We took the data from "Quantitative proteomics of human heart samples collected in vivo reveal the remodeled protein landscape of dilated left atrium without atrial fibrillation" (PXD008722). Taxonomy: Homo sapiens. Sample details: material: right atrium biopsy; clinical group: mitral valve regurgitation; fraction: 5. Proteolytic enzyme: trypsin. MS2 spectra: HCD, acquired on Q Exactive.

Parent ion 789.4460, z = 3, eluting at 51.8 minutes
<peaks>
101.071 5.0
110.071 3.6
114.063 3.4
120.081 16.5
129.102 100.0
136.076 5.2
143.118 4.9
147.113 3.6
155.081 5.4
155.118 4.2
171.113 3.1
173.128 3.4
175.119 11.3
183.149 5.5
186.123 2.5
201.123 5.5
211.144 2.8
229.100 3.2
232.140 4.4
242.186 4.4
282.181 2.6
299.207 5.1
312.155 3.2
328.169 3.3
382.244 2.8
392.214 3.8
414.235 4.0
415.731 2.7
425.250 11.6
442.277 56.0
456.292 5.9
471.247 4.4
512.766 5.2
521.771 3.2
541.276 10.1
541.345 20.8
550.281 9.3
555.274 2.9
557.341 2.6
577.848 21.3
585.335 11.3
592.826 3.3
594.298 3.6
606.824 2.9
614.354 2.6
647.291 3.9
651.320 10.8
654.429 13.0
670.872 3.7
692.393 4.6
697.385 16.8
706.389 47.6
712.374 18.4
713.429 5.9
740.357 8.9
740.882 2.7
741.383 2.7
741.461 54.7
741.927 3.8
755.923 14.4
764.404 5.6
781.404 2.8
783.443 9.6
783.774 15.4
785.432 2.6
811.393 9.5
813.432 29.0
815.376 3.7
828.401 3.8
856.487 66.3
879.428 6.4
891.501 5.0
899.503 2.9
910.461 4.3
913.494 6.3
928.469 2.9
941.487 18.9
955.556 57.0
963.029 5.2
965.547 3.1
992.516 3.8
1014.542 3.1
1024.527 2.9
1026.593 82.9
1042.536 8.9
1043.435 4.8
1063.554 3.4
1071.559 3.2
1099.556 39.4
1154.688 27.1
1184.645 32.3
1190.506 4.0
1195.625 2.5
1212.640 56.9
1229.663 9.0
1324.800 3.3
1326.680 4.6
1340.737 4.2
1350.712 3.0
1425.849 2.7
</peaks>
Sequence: ISVREPMQTGIKAVDSLVPIGR - 0.99
PTMs: none
Chemical formula: C103H180N30O31S
Monoisotopic mass: 2365.3152 Da
Backbone bonds with an ion: 17 of 21
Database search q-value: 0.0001
Protein match: ATP synthase F(1) complex subunit alpha, mitochondrial (ATP5F1A, P25705)
Species: Homo sapiens
Stretches of unproven order: I1-S2, V3-R4, P6-M7, P19-I20
Assignments: imm. Q 101.071 | int. GI-28 143.118 | int. GI 171.113 | a_2 173.128 | y_1 175.119 | int. PI-28 183.149 | b_2 201.123 | int. PI 211.144 | int. PM 229.100 | y_2 232.140 | int. IK 242.186 | b_3-18 282.181 | int. GIK 299.207 | int. KAVD 414.235 | y_4-17 425.250 | y_4 442.277 | b_4 456.292 | b_8^2 471.247 | b_9-18^2 512.766 | b_9^2 521.771 | b_10-18^2 541.276 | y_5 541.345 | b_10^2 550.281 | a_5 557.341 | y_11^2 577.848 | b_5 585.335 | b_11^2 606.824 | y_6 654.429 | b_12^2 670.872 | b_13-18^2 697.385 | b_13^2 706.389 | y_14^2 713.429 | y_7 741.461 | b_14^2 755.923 | prec-18^3 783.443 | prec-17^3 783.774 | a_7 785.432 | b_7 813.432 | y_8 856.487 | y_17^2 891.501 | b_17^2 913.494 | b_8 941.487 | y_9 955.556 | b_18^2 963.029 | a_9 1014.542 | b_9-18 1024.527 | y_10 1026.593 | b_9 1042.536 | a_10 1071.559 | b_10 1099.556 | y_11 1154.688 | a_11 1184.645 | b_11 1212.640 | y_13 1324.800 | b_12 1340.737 | y_14 1425.849
Likely co-fragmented peptide: RTPDGTENGDFLALDLGGTNFR, charge 3, m/z 789.38; its peaks: y_5 594.298 | y_6 651.320 | y_7 764.404 | y_8 879.428 | y_9 992.516 | b_10 1043.435 | y_10 1063.554 | b_11 1190.506